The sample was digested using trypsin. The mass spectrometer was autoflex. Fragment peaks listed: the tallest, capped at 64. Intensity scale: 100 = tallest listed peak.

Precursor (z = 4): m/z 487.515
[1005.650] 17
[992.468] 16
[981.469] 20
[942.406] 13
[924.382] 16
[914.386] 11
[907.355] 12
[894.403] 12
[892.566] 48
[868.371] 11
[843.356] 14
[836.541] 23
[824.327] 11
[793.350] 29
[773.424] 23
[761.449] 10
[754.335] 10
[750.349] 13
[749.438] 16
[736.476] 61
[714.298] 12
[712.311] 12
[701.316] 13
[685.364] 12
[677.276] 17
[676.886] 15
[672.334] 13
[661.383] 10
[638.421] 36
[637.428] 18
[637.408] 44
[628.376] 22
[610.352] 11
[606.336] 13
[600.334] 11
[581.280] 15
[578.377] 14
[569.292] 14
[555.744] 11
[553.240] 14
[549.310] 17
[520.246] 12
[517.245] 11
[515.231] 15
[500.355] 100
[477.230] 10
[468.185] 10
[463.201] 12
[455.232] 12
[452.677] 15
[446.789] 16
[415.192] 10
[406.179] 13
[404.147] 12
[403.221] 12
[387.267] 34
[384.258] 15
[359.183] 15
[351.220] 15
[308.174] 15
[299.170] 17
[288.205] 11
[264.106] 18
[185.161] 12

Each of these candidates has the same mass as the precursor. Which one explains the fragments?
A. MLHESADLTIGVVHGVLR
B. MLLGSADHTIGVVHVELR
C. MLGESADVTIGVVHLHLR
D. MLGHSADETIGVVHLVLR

It's D: MLGHSADETIGVVHLVLR. Counting the matched b and y ions gives 2 for A, 1 for B, 2 for C and 11 for D.

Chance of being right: 99%
Peak labels: y4 at 500.355; y6 at 736.476; y8 at 892.566; y5 at 637.408; y3 at 387.267; y9 at 1005.650; y15 3+ at 549.310; b9-H2O at 924.382; y8 2+ at 446.789; internal LGH at 308.174; b9 at 942.406; b7 at 712.311; y2 at 288.205